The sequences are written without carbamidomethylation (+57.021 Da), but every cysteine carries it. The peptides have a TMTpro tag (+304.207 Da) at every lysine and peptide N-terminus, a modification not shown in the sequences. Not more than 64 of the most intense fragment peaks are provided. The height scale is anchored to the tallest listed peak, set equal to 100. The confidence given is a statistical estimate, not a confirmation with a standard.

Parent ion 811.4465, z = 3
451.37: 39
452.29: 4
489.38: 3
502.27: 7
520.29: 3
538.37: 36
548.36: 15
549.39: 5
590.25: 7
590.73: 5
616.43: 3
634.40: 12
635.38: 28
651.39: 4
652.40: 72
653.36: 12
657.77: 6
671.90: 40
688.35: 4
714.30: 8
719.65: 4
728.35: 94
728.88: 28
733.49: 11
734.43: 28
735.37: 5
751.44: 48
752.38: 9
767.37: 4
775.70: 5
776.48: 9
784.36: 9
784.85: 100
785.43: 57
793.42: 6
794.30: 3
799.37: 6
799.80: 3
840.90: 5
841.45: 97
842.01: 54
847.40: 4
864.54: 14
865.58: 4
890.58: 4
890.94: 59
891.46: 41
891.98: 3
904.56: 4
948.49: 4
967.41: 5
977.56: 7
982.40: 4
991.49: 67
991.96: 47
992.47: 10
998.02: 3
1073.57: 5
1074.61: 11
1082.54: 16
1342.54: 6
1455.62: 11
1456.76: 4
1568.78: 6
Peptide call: M[+15.9949]EASLDDPYILIVNSK (confidence 99%)
Modifications: oxidation on M1
Elemental formula: C96[13C]14H180N20[15N]4O34S
Monoisotopic mass: 2431.3166 Da
Explained intensity: 67%
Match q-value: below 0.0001
Protein match: Chaperonin GroEL (groEL, A0A291QB28)
Protein's organism: Streptomyces formicae
Order not fixed by the main ion series: E2-D6
Peaks accounted for: 784.85 (b11++), 841.45 (b12++), 728.35 (b10++), 652.40 (y3), 890.94 (b13++ or y13++), 751.44 (y4), 991.96 (b15++), 671.90 (b9++), 451.37 (y1), 538.37 (y2), 635.38 (y3-NH3), 734.43 (y4-NH3), 1082.54 (b7), 864.54 (y5), 634.40 (y3-H2O or b3-H2O), 653.36 (y3 M+1), 1455.62 (b10), 733.49 (y10++ or y4-H2O), 752.38 (y4 M+1), 977.56 (y6), 590.25 (b8++), 1342.54 (b9), 1568.78 (b11), 735.37 (y4-NH3 M+1), 967.41 (b6), 452.29 (b1), 865.58 (y5 M+1), 1456.76 (b10 M+1), 489.38 (y6++), 520.29 (y2-H2O)

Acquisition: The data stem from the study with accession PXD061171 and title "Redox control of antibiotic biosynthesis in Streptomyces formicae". The material is from Streptomyces formicae. Proteins were cut into peptides with trypsin. Acquisition details: instrument Orbitrap Eclipse, fragmentation CID. Fragment tolerance: 0.5 m/z.